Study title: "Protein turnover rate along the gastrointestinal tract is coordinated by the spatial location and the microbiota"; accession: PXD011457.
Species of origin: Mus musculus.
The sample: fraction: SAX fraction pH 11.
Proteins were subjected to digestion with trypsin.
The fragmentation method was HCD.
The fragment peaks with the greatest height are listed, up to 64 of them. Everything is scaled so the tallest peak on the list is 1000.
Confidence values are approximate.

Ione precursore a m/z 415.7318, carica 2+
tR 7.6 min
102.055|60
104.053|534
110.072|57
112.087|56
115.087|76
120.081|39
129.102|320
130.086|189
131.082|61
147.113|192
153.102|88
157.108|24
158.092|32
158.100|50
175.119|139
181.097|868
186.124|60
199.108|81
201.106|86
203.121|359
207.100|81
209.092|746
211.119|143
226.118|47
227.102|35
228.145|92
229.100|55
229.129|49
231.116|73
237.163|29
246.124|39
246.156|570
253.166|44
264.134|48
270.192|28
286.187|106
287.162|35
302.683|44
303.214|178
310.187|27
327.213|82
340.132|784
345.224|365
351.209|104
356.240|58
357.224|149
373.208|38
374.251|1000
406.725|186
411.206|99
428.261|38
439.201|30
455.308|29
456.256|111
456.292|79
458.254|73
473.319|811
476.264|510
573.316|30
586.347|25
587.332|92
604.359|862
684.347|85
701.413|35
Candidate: EPMVARK (very strong)
Modified residues: none
Monoisotopic mass: 829.4480 Da
Precursor error: +1.2 ppm
Protein: Spectrin alpha chain, non-erythrocytic 1 (Sptan1, P16546)
Location: 771-777
Protein's organism: Mus musculus
Neutral mass: 829.449 Da
Order taken from the database: none
Fragment assignments:
- 147.113: y1
- 303.214: y2
- 374.251: y3
- 473.319: y4
- 237.163: y4++
- 604.359: y5
- 302.683: y5++
- 701.413: y6
- 351.209: y6++
- 227.102: b2
- 684.347: b6
- 129.102: y1-H2O
- 130.086: y1-NH3
- 286.187: y2-NH3
- 356.240: y3-H2O
- 357.224: y3-NH3
- 455.308: y4-H2O
- 456.292: y4-NH3
- 587.332: y5-NH3
- 209.092: b2-H2O
- 340.132: b3-H2O
- 439.201: b4-H2O
- 102.055: a1
- 199.108: a2
- 406.725: prec-H2O++
- 201.106: int PM-CO
- 203.121: int MV-CO
- 228.145: int AR
- 229.100: int PM
- 231.116: int MV
- 327.213: int VAR
- 458.254: int MVAR
- 104.053: immonium M
- 112.087: immonium R-NH3